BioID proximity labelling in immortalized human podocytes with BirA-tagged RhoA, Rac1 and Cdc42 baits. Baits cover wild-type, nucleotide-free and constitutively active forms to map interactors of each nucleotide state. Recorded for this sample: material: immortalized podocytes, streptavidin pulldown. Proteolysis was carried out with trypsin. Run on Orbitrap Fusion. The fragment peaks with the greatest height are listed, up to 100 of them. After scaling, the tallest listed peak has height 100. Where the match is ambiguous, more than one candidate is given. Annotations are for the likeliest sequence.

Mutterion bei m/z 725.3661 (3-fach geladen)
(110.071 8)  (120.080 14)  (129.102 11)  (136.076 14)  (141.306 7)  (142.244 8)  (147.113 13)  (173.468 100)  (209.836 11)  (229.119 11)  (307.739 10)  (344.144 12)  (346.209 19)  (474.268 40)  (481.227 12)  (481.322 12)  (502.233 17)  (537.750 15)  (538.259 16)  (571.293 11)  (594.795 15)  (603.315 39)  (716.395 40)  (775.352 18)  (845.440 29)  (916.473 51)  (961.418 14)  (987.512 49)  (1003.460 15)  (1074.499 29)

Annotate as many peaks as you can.
- y1-H2O, 129.10
- y1, 147.11
- internal DI, 229.12
- internal DDI, 344.14
- y4, 346.21
- y6, 474.27
- b9²⁺, 502.23
- b10²⁺, 537.75
- y7, 603.32
- y8, 716.40
- b7, 775.35
- y9, 845.44
- y10, 916.47
- y11, 987.51
- b9, 1003.46
- b10, 1074.50

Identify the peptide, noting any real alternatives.
STKDDIDLDALAAEIEGAGAAK
Confidence: near certain

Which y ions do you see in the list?
y1, y4, y6, y7, y8, y9, y10 and y11.

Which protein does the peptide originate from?
Eukaryotic translation initiation factor 5B (EIF5B, O60841), residues 12 to 33.